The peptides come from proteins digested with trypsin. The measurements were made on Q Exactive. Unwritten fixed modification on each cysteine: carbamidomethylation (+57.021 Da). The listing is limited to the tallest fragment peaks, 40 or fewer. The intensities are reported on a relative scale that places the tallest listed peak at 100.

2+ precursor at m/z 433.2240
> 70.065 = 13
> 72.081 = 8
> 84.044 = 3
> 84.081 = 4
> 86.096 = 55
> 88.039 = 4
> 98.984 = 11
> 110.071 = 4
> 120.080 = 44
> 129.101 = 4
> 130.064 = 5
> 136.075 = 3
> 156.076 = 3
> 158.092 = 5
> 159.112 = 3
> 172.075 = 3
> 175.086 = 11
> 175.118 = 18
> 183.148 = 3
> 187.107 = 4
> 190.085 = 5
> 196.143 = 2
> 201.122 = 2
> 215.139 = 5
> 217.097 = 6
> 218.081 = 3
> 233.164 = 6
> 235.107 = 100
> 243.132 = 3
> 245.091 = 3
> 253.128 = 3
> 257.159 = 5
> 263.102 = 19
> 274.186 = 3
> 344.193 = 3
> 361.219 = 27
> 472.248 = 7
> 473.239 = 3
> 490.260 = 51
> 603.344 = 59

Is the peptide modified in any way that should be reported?
Nope.

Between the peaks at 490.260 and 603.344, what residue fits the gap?
The interval measures 113.084 and matches leucine or isoleucine (L/I), residue mass 113.084.

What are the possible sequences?
DFLESVR
Reliability: 0.99

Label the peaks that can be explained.
175.118 (y1) | 274.186 (y2) | 361.219 (y3) | 490.260 (y4) | 603.344 (y5) | 263.102 (b2) | 158.092 (y1-17) | 257.159 (y2-17) | 344.193 (y3-17) | 472.248 (y4-18) | 245.091 (b2-18) | 88.039 (a1) | 235.107 (a2) | 159.112 (int SV-28) | 187.107 (int SV) | 215.139 (int LE-28) | 243.132 (int LE) | 72.081 (Imm-V) | 84.044 (Imm-E-18) | 86.096 (Imm-L/I) | 120.080 (Imm-F)

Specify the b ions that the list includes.
b2.

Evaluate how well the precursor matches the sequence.
Computed m/z 433.2243, giving -0.8 ppm error.

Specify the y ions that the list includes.
y1, y2, y3, y4 and y5.